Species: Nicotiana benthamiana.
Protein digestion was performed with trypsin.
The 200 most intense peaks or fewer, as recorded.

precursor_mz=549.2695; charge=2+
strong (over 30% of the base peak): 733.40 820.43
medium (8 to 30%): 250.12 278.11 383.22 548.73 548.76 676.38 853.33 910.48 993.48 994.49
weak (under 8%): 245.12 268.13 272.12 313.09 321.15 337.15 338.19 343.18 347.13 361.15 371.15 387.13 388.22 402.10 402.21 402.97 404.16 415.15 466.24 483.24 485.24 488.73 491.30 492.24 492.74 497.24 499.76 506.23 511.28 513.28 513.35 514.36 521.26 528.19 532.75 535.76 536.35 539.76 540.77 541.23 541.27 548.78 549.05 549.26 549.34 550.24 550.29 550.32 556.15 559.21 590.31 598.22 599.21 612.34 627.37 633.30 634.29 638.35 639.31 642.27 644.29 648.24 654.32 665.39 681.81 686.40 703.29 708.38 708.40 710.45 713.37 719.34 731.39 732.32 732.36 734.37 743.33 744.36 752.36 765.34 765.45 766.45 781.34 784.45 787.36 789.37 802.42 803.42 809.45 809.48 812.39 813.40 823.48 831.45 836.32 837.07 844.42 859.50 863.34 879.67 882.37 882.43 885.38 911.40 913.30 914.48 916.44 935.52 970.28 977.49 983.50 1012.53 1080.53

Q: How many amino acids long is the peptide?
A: It has 9 residues.

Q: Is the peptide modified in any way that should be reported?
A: No, none to report.

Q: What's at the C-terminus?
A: Residue: arginine (R).

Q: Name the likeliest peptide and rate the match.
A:
- NYSGPLQYR | 0.99

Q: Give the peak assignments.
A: 820.43: y7 | 733.40: y6 | 676.38: y5 | 250.12: a2 | 278.11: b2 | 347.13: b3-18 | 803.42: y7-17 | 983.50: y8 | 802.42: y7-18 | 404.16: b4-18 | 402.21: y7-17(2+) | 321.15: y2-17 | 466.24: y3 | 337.15: a3 | 338.19: y2 | 743.33: b7-17 | 492.24: y8(2+) | 483.24: y8-18(2+)